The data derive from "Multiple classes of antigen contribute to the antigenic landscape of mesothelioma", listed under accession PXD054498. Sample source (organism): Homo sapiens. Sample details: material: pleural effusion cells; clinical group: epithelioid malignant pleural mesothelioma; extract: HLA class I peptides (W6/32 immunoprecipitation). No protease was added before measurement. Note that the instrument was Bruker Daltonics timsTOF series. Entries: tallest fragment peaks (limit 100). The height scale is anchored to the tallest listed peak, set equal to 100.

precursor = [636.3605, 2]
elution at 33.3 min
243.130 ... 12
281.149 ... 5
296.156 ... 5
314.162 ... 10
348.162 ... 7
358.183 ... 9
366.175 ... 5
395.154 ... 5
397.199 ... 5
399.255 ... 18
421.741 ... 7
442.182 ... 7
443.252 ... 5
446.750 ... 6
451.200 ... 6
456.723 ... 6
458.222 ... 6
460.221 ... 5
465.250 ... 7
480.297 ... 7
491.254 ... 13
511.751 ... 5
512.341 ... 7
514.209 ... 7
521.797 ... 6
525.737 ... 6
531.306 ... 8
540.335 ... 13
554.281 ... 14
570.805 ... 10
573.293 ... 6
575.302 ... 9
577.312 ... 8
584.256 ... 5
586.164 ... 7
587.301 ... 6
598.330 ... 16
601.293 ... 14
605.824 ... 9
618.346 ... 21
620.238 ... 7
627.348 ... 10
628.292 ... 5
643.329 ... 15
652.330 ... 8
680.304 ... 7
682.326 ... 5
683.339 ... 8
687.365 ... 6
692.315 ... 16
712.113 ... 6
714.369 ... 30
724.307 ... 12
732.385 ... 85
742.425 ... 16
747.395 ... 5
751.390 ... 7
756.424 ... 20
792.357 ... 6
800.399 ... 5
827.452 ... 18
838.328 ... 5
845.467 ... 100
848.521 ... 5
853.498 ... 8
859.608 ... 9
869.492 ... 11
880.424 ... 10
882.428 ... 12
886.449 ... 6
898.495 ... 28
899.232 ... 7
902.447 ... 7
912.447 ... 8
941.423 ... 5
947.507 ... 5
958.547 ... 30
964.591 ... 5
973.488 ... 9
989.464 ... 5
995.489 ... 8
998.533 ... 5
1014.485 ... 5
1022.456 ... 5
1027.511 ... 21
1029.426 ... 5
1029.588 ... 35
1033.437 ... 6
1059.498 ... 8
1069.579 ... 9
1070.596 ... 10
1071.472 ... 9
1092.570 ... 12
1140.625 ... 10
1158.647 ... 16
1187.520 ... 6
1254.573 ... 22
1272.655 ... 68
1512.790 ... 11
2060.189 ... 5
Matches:
  LEALLNSKEAAL (confidence 0.99)
Modifications: none; Precursor mass error: -5.4 ppm; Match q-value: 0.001; Protein match: Prelamin-A/C (LMNA, P02545); Location: 137-148; Observed mass: 1270.706 Da; Order not shown by the fragments: none
Fragment ions: 531.306 y5, 618.346 y6 +S, 732.385 y7 +N, 845.467 y8 +L, 958.547 y9 +L, 1029.588 y10 +A, 1158.647 y11 +E, 243.130 b2 +LE, 314.162 b3 +A, 540.335 b5 +LL, 869.492 b8 +NSK, 998.533 b9 +E, 1069.579 b10 +A, 1140.625 b11 +A, 570.805 b11(2+), 601.293 y6-NH3, 714.369 y7-H2O, 358.183 y7-NH3(2+), 827.452 y8-H2O, 296.156 b3-H2O, 491.254 b9-NH3(2+), 512.341 a5, 627.348 p-H2O(2+), 443.252 internal-LNSK, 1070.596 b10+i